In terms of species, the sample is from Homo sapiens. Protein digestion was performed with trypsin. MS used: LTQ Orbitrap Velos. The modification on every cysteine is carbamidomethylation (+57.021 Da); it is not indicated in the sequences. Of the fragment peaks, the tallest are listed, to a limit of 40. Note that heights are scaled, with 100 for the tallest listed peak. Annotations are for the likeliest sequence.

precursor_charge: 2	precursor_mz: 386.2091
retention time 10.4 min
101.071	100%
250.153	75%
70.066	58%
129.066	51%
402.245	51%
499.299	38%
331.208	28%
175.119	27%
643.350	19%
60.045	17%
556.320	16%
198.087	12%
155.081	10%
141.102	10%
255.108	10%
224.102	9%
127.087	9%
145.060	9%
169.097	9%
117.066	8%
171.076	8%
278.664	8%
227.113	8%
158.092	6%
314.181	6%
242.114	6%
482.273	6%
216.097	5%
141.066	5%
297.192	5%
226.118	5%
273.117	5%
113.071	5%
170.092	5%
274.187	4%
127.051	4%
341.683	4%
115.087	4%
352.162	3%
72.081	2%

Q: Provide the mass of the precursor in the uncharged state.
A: 770.404 Da = 2 × (m/z − 1.00728).

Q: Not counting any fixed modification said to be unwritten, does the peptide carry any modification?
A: No, none to report.

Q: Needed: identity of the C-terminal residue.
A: Residue: arginine (R).

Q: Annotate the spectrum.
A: y1 = 175.119, y2 = 274.187, y3 = 331.208, y4 = 402.245, y5 = 499.299, y5 2+ = 250.153, y6 = 556.320, y6 2+ = 278.664, y7 = 643.350, b2 = 129.066, b3 = 216.097, b4 = 273.117, y1-NH3 = 158.092, y3-NH3 = 314.181, y5-NH3 = 482.273, b3-H2O = 198.087, b4-H2O = 255.108, b5-H2O = 352.162, a2 = 101.071, int SG-CO = 117.066, int SG-H2O = 127.051, int GP-CO = 127.087, int PA-CO = 141.102, int SG = 145.060, int GP = 155.081, int PA = 169.097, int SGP-H2O = 224.102, int GPA = 226.118, int SGP = 242.114, immonium S = 60.045, immonium P = 70.066, immonium V = 72.081

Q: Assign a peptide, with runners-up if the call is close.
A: GASGPAGVR 0.99

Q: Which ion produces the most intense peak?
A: That peak, m/z 101.071, is a2: the first 2 residues (GA), charge 1+, minus CO.

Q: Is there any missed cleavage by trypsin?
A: No, none.